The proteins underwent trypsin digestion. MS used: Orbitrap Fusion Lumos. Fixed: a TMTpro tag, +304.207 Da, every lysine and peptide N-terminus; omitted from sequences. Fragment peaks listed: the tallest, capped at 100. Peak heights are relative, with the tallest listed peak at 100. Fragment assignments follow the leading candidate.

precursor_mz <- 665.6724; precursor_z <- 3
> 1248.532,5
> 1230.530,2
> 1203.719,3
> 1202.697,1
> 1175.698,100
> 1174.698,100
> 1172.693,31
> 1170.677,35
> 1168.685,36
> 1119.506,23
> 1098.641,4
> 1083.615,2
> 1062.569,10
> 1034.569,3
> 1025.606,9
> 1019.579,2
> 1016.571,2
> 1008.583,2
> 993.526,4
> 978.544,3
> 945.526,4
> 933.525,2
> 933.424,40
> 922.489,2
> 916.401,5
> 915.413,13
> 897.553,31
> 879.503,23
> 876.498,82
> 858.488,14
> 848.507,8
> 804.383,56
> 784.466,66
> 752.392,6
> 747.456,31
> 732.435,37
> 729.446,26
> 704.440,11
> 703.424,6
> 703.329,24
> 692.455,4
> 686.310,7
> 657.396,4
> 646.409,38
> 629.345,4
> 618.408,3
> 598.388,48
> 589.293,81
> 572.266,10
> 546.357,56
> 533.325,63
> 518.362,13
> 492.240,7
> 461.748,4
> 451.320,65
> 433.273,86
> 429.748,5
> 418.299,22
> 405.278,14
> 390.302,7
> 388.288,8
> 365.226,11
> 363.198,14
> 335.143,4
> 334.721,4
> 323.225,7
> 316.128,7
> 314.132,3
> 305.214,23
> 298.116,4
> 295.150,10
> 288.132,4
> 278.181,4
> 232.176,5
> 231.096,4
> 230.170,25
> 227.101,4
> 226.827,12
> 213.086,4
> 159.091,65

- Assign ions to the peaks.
  m/z 363.198: y(3)
m/z 492.240: y(4)
m/z 589.293: y(5)
m/z 295.150: y(5)^2
m/z 703.329: y(6)
m/z 804.383: y(7)
m/z 933.424: y(8)
m/z 1119.506: y(9)
m/z 418.299: b(1)
m/z 533.325: b(2)
m/z 646.409: b(3)
m/z 747.456: b(4)
m/z 876.498: b(5)
m/z 1062.569: b(6)
m/z 572.266: y(5)-NH3
m/z 686.310: y(6)-NH3
m/z 915.413: y(8)-H2O
m/z 916.401: y(8)-NH3
m/z 1230.530: y(10)-H2O
m/z 729.446: b(4)-H2O
m/z 858.488: b(5)-H2O
m/z 390.302: a(1)
m/z 618.408: a(3)
m/z 848.507: a(5)
m/z 213.086: internal-TE-H2O
m/z 227.101: internal-PE
m/z 231.096: internal-TE
m/z 288.132: internal-EW-CO
m/z 298.116: internal-EW-H2O
m/z 314.132: internal-PES
m/z 316.128: internal-EW
m/z 159.091: immonium W
m/z 305.214: tag ion

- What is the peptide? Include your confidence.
  IDLTEWETNPESTR [very strong]